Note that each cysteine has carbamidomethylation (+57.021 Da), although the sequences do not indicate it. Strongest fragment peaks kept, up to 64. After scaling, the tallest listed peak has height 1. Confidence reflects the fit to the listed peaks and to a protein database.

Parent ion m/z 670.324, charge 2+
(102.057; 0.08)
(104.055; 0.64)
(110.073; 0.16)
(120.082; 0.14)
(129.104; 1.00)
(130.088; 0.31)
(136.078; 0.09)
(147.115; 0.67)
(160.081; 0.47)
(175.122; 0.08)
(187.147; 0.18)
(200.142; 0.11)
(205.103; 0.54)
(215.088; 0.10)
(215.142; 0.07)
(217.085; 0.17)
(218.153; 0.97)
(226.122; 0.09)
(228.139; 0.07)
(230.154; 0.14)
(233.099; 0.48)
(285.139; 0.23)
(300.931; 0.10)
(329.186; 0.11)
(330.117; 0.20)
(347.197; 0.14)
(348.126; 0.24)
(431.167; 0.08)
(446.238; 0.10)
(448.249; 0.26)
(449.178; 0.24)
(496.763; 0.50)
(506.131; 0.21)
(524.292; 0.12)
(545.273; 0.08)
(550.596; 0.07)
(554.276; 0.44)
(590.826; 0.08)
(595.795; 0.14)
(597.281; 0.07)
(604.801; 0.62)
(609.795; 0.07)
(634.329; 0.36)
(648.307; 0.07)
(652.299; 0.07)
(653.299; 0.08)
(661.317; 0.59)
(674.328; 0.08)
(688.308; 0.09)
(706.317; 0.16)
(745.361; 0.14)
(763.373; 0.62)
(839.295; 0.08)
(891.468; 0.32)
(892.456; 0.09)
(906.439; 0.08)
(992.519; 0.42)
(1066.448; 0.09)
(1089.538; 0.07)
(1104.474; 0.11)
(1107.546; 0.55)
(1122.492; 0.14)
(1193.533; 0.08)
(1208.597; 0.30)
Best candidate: MTDTKEWTEAK 99%
Modified residues: none
Elemental formula: C57H90N14O21S
Calculated monoisotopic mass: 1338.6126 Da
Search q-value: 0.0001
Taxon: Carnobacterium divergens
Residues whose order the peaks leave open: none
Explained peaks:
(102.057; 0.08) [Imm-E]
(104.055; 0.64) [Imm-M]
(110.073; 0.16) [?]
(120.082; 0.14) [?]
(129.104; 1.00) [y1-H2O]
(130.088; 0.31) [y1-NH3]
(136.078; 0.09) [?]
(147.115; 0.67) [y1]
(160.081; 0.47) [?]
(175.122; 0.08) [?]
(187.147; 0.18) [?]
(200.142; 0.11) [y2-H2O]
(205.103; 0.54) [a2]
(215.088; 0.10) [b2-H2O]
(215.142; 0.07) [?]
(217.085; 0.17) [internal-TD]
(218.153; 0.97) [y2]
(226.122; 0.09) [?]
(228.139; 0.07) [?]
(230.154; 0.14) [internal-TK]
(233.099; 0.48) [b2]
(285.139; 0.23) [?]
(300.931; 0.10) [?]
(329.186; 0.11) [y3-H2O]
(330.117; 0.20) [b3-H2O]
(347.197; 0.14) [y3]
(348.126; 0.24) [b3]
(431.167; 0.08) [b4-H2O]
(446.238; 0.10) [y7++]
(448.249; 0.26) [y4]
(449.178; 0.24) [b4]
(496.763; 0.50) [y8++]
(506.131; 0.21) [?]
(524.292; 0.12) [?]
(545.273; 0.08) [y9-H2O++]
(550.596; 0.07) [?]
(554.276; 0.44) [y9++]
(590.826; 0.08) [?]
(595.795; 0.14) [y10-H2O++]
(597.281; 0.07) [?]
(604.801; 0.62) [y10++]
(609.795; 0.07) [?]
(634.329; 0.36) [y5]
(648.307; 0.07) [?]
(652.299; 0.07) [?]
(653.299; 0.08) [?]
(661.317; 0.59) [precursor-H2O++]
(674.328; 0.08) [?]
(688.308; 0.09) [b6-H2O]
(706.317; 0.16) [b6]
(745.361; 0.14) [y6-H2O]
(763.373; 0.62) [y6]
(839.295; 0.08) [?]
(891.468; 0.32) [y7]
(892.456; 0.09) [?]
(906.439; 0.08) [?]
(992.519; 0.42) [y8]
(1066.448; 0.09) [?]
(1089.538; 0.07) [y9-H2O]
(1104.474; 0.11) [b9-H2O]
(1107.546; 0.55) [y9]
(1122.492; 0.14) [b9]
(1193.533; 0.08) [b10]
(1208.597; 0.30) [y10]

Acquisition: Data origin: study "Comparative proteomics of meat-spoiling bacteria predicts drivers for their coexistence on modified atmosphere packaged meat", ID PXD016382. Conditions of this sample: material: bacterial cells; medium: meat simulation medium; time: exponential growth phase. Digestion: trypsin. Instrument: Q Exactive HF-X (fragmentation by HCD).